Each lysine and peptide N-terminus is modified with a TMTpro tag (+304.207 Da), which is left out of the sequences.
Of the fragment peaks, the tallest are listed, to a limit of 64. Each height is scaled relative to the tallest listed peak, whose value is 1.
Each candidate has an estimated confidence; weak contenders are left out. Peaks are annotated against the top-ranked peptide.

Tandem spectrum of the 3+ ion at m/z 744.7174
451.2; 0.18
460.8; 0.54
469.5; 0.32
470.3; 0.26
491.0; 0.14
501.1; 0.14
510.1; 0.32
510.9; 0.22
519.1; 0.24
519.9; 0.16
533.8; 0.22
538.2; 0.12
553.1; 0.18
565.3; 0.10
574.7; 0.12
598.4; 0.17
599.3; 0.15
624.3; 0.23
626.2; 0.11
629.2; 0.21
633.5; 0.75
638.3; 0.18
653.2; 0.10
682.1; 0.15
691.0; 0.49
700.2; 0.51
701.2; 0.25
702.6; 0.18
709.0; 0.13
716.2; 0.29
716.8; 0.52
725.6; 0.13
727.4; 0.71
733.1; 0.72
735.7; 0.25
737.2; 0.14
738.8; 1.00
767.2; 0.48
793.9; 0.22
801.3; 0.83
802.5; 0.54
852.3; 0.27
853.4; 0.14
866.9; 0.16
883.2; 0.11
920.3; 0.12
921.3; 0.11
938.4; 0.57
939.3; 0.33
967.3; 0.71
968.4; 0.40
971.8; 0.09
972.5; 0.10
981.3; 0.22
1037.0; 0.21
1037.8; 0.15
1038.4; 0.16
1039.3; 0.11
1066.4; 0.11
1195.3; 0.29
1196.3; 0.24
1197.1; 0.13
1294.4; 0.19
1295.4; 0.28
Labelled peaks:
460.8	y12^3 or y8-18^2
469.5	y8^2
501.1	y4
519.1	y9^2
629.2	y5
633.5	y11^2
638.3	b2
691.0	y12^2
700.2	y6
701.2	y6+i
716.8	b9^2
737.2	b3
738.8	precursor-18^3
767.2	b10^2
801.3	y7
852.3	b4
853.4	b4+i
938.4	y8
939.3	y8+i
967.3	b5
968.4	b5+i
981.3	b14^2
1038.4	a6
1066.4	b6
1294.4	b8
Interpretation: WFVDDVEVHTAQTQPR
ID confidence: near certain, 99%
Alternatives: -
Chemical formula: C94[13C]7H151N25[15N]2O30 | Matched intensity: 54% | Backbone bonds with an ion: 12 of 15 | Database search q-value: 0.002 | Peptide ends: one end was not made by the enzyme

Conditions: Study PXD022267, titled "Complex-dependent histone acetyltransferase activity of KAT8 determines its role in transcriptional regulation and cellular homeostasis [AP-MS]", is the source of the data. The biological source of the sample is Homo sapiens. Anti-FLAG M2 immunoprecipitation from THP-1 lysates, on-bead LysC/trypsin digestion, TMTpro 16-plex labelling, high-pH reversed-phase fractionation into superfractions; nanoAcquity UPLC, 50 cm EasySpray column, Orbitrap Fusion Lumos SPS-MS3. Sample conditions: strain: THP-1; material: cells, anti-FLAG immunoprecipitate; treatment: anti-FLAG pull-down; mixed bait: parental, FLAG-KANSL2, FLAG-KANSL3, FLAG-KAT8. Enzymatic digestion was performed using trypsin. MS instrument: Orbitrap Fusion Lumos | fragmentation: CID. Fragment tolerance: 0.5 m/z.